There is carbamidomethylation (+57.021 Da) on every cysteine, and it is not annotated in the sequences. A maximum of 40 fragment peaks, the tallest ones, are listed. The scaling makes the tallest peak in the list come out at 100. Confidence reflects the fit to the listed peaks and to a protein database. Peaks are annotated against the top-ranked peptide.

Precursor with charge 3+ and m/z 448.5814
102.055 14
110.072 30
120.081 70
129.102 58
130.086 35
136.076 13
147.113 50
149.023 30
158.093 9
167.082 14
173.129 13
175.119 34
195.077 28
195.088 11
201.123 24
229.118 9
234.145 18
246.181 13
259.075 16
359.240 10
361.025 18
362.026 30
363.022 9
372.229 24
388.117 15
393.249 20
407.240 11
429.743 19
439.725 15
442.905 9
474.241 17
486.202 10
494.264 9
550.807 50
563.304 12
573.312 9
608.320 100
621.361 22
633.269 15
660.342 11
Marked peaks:
- imm E, 102.055
- y(1)-NH3, 158.093
- y(1), 175.119
- y(3), 359.240
- y(6)++, 372.229
- y(7)++, 429.743
- precursor-NH3+++, 442.905
- y(8)++, 494.264
- y(9)++, 550.807
- y(10)++, 608.320
Leading candidate: KDLEDRVEALR, 99%
PTMs: none; Chemical formula: C56H98N18O20; Monoisotopic mass: 1342.7205 Da; Precursor error: +1.4 ppm; Intensity explained: 30%; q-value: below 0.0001; Protein: Glucosidase 2 subunit beta (prkcsh, A0A8P4GI38); Protein's organism: Dicentrarchus labrax; Order not fixed by the main ion series: R6-E8, A9-L10

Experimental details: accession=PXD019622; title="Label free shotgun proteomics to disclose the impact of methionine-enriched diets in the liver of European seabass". The biological source of the sample is Dicentrarchus labrax. The sample: material: liver; time: 85 days of feeding. Peptides were generated by digestion with trypsin. MS instrument: Q Exactive.